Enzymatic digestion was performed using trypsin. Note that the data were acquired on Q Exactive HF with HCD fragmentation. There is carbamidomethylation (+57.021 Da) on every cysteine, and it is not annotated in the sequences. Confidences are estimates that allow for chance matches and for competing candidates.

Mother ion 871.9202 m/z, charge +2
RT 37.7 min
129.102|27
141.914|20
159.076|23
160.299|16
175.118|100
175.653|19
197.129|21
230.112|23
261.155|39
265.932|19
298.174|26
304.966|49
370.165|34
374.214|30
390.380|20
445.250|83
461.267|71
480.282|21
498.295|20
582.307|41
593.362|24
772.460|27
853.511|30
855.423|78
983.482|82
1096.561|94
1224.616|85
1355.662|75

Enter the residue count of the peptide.
15 amino acid residues.

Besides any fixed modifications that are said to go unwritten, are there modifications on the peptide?
No reportable modification.

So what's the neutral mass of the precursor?
The m/z less the proton mass (1.00728), all multiplied by 2, is 1741.826 Da.

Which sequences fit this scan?
SATQMQLQCLHAAQR
How sure: very high
Competing matches: none in contention

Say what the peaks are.
b2 (159.076), y1 (175.118), TQ internal (230.112), y3 (374.214), y4 (445.250), y5 (582.307), y7 (855.423), y8 (983.482), y9 (1096.561), y10 (1224.616), y11 (1355.662)

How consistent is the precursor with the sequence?
The calculated value is m/z 871.9249, and the resulting error is -5.4 ppm.

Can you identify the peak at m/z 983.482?
The ion y8 gives the peak at m/z 983.482; it corresponds to the last 8 residues (QCLHAAQR), charge 1+.

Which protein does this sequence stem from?
DNA excision repair protein ERCC-6-like (Ercc6l, Q8BHK9), residues 639 to 653.